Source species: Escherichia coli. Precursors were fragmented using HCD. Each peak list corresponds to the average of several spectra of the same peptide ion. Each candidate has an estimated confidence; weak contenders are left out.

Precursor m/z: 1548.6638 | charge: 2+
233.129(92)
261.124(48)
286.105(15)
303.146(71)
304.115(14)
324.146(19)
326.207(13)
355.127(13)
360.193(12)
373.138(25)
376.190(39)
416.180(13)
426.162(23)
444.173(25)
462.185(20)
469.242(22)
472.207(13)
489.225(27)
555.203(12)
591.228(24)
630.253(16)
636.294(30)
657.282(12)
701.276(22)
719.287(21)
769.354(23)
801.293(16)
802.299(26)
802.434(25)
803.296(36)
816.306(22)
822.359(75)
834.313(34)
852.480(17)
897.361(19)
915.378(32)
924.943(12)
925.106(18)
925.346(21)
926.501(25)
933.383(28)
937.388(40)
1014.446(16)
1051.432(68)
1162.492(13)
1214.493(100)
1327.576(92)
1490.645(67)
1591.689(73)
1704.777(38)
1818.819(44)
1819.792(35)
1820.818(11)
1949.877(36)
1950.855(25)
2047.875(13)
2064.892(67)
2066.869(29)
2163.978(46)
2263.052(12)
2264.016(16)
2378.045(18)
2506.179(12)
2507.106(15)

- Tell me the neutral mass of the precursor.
  Taking the proton mass 1.00728 off the m/z and then multiplying by 2 gives 3095.313 Da.

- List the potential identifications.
  STDSAEGADVVDMNLTYLYNDGEFWHF - high

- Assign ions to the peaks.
  * 1214.493 = y9
* 1327.576 = y10
* 822.359 = y6
* 1591.689 = y12
* 303.146 = y2
* 1051.432 = y8
* 2064.892 = y16
* 1490.645 = y11
* 1818.819 = y14
* 937.388 = y7
* 1704.777 = y13
* 1949.877 = y15
* 834.313 = b9
* 915.378 = b10-H2O
* 636.294 = y4
* 933.383 = b10
* 489.225 = y3
* 444.173 = b5-H2O
* 373.138 = b4-H2O
* 1950.855 = y15 isotope
* 591.228 = b6
* 701.276 = b8-H2O
* 816.306 = b9-H2O
* 719.287 = b8
* 462.185 = b5
* 324.146 = int(WH)
* 2378.045 = y19
* 1014.446 = b11-H2O
* 286.105 = b3-H2O
* 304.115 = b3
* 2047.875 = y16-NH3

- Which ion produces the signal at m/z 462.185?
  The ion b5 gives the peak at m/z 462.185; it corresponds to the first 5 residues (STDSA), charge 1+.